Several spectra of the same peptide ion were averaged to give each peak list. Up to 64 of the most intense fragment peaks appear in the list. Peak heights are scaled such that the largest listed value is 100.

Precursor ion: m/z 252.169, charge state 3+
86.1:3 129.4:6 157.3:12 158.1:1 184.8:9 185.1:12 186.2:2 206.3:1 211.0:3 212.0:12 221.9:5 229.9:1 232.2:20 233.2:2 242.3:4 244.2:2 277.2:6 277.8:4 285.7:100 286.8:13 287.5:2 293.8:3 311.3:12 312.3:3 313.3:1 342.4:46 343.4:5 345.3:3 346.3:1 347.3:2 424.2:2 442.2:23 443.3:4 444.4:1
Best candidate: ALKPLGR 99%
Molecular formula: C34H63N11O8
Theoretical neutral mass: 753.4861 Da
Backbone bonds with an ion: 5 of 6
Source protein: Quinone-dependent D-lactate dehydrogenase (dld, P06149)
Residues: 130-136
Organism: Escherichia coli
Order not fixed by the main ion series: G6-R7
Marked peaks: 232.2 y2, 345.3 y3, 442.2 y4, 221.9 y4^2, 285.7 y5^2, 342.4 y6^2, 185.1 b2, 157.3 b3^2 or a2, 86.1 Imm-L/I, 443.3 y4 isotope

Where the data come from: The sample analysed here came from Escherichia coli. Acquired with CID fragmentation. MS2 resolution: low (0.5 m/z tolerance).